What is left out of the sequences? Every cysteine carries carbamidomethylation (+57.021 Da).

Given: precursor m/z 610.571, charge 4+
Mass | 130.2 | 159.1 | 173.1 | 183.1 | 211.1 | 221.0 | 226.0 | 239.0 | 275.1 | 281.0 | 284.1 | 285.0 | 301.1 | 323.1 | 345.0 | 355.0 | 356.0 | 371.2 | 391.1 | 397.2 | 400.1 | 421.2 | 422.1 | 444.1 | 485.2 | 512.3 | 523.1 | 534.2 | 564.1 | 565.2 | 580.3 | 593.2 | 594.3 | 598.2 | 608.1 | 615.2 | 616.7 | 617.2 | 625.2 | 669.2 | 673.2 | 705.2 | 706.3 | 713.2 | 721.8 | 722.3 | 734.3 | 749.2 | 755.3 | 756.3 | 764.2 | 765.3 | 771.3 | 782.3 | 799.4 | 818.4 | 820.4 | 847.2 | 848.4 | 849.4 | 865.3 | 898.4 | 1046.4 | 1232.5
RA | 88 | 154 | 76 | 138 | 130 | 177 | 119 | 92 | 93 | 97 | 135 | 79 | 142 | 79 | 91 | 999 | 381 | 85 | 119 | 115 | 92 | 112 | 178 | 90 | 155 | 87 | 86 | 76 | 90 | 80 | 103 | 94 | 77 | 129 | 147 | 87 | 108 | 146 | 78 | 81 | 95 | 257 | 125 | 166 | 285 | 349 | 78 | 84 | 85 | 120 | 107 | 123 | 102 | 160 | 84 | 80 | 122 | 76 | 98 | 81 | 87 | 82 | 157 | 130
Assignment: NQNQLNSVVPLWNNLGNIHHK
Assignment confidence: 0.99
Monoisotopic mass: 2438.2567 Da
Backbone bonds with an ion: 14 of 20
Species: Trichodesmium erythraeum
Explained peaks:
284.1 → y2
421.2 → y3
211.1 → y3^2+
534.2 → y4
705.2 → y6
818.4 → y7
1046.4 → y9
1232.5 → y10
617.2 → y10^2+
673.2 → y11^2+
722.3 → y12^2+
485.2 → b4
598.2 → b5
799.4 → b7
898.4 → b8
765.3 → b20^3+
226.0 → b2-NH3
580.3 → b5-H2O
782.3 → b7-NH3
771.3 → y13^2+ or a7
159.1 → imm(W)
706.3 → y6 13C

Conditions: The material is from Trichodesmium erythraeum IMS101. Sample details: strain: IMS101. Protease used: trypsin. The measurements were made on Orbitrap Fusion. Fragment m/z values are accurate only to about 0.5.